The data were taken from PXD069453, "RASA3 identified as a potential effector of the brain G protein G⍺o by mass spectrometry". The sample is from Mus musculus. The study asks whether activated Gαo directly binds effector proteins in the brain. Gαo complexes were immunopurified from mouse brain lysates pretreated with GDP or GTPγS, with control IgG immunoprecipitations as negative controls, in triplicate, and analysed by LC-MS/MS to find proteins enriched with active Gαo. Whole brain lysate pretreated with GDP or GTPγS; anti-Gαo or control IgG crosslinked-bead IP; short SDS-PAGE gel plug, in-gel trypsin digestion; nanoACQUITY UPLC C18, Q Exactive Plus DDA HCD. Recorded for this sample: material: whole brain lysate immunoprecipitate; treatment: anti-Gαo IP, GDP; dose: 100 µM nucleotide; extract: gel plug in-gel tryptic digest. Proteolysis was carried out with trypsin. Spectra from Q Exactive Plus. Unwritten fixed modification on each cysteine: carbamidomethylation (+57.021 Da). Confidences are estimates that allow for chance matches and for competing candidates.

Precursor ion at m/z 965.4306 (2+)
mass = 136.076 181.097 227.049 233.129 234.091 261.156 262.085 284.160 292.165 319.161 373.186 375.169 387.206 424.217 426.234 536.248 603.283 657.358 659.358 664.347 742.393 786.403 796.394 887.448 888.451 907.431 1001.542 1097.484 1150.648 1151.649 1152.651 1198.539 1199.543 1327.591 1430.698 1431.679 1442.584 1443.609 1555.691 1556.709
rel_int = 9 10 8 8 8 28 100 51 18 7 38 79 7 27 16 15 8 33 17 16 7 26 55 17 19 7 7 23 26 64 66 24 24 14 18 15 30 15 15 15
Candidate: TCLLN[Deamidated]ETGDEPFQYKN
Posterior probability: 99%
Also possible: n/a
Mods: deamidation on N5; Theoretical neutral mass: 1928.8462 Da; Share of listed intensity explained: 55%; Bond coverage: 9 of 15; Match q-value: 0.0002; Precursor neutral mass: 1928.847 Da
Fragment assignments:
imm(Y): 136.076
a2: 234.091
y2: 261.156
b2: 262.085
internal YK: 292.165
internal PFQ: 373.186
b3: 375.169
internal CLL: 387.206
y3: 424.217
internal PFQY: 536.248
b5: 603.283
internal PFQYK: 664.347
y6: 796.394
y7-18: 907.431
y9: 1097.484
y10: 1198.539
y10+i: 1199.543
y11: 1327.591
y12: 1442.584
y13: 1555.691